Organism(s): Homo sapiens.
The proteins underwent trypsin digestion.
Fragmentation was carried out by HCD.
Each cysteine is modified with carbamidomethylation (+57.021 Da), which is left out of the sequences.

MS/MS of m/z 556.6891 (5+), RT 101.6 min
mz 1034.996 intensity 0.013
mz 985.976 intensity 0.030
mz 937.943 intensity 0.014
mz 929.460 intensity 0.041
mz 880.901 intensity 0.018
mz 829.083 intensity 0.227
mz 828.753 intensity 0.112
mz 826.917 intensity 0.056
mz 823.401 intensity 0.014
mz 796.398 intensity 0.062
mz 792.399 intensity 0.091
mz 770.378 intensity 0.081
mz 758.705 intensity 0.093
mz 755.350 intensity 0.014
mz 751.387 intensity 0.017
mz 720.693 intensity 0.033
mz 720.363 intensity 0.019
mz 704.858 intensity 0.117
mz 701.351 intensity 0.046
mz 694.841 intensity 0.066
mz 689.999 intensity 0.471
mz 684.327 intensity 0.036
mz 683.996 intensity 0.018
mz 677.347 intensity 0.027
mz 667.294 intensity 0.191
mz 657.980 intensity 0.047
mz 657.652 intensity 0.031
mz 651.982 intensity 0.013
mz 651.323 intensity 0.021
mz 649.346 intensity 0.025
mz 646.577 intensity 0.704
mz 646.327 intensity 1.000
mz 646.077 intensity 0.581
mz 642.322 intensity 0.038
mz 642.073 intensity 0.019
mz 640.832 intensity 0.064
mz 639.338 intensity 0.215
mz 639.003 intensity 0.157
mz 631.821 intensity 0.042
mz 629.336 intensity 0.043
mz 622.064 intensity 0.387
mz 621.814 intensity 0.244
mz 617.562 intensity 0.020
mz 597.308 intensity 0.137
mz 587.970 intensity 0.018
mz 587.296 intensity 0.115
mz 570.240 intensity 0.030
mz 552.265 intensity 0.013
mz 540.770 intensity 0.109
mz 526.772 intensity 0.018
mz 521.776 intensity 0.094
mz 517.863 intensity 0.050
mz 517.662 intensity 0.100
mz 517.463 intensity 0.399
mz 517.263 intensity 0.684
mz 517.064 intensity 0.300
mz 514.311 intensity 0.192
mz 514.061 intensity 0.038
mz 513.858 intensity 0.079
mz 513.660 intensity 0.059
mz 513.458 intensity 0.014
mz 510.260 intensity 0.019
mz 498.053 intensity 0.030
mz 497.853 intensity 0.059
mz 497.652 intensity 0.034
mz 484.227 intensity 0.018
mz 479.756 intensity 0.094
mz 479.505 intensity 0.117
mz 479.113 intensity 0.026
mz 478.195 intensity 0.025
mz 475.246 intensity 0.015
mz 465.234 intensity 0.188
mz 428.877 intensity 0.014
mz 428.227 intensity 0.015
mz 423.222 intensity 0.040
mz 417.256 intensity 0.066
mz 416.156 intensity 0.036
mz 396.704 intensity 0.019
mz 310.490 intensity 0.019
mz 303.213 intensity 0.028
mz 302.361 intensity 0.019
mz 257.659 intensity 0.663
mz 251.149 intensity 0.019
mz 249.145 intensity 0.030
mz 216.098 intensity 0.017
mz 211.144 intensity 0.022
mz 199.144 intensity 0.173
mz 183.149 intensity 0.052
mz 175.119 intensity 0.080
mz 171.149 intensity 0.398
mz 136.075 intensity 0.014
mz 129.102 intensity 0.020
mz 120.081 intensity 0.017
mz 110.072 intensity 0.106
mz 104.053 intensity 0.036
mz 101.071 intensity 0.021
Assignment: VVPPLDEDGRSLLSQMLHYDPNKR
Confidence in the match: secure
PTMs: none | Theoretical neutral mass: 2778.4123 Da | Mass error: -1.1 ppm | Share of listed intensity explained: 51% | Backbone bonds with an ion: 19 of 23 | Protein: Cyclin-dependent kinase 2 (CDK2, P24941) | Residues: 251-274 | Residues whose order the peaks leave open: G9-L12
Labelled peaks:
ion	m/z
y1 +R	175.119
y2 +K	303.213
y3 +N	417.256
y4 +P	514.311
y4++	257.659
y5 +D	629.336
y6 +Y	792.399
y6++	396.704
y7 +H	929.460
y7++	465.234
y7+++	310.490
y8++ +L	521.776
y9++ +M	587.296
y10++ +Q	651.323
y11++ +S	694.841
y12++ +L	751.387
y16+++	639.003
y17+++ +D	677.347
y18+++ +E	720.363
y19+++ +D	758.705
y20+++ +L	796.398
y21+++ +P	828.753
y21^5	497.652
y22^5 +P	517.064
b2 +VV	199.144
y4-NH3++	249.145
y10-H2O++	642.322
a2	171.149
int. HYD	416.156
int. PPLD	423.222
int. PPLDE	552.265
int. PLDED	570.240
int. PPLDED	667.294
Q immonium	101.071
M immonium	104.053
H immonium	110.072
Y immonium	136.075
y21^5 isotope	497.853
y21^5 2nd isotope	498.053
y22^5 isotope	517.263
y22^5 2nd isotope	517.463
y22^5 3rd isotope	517.662
y16+++ isotope	639.338
y18+++ isotope	720.693
y21+++ isotope	829.083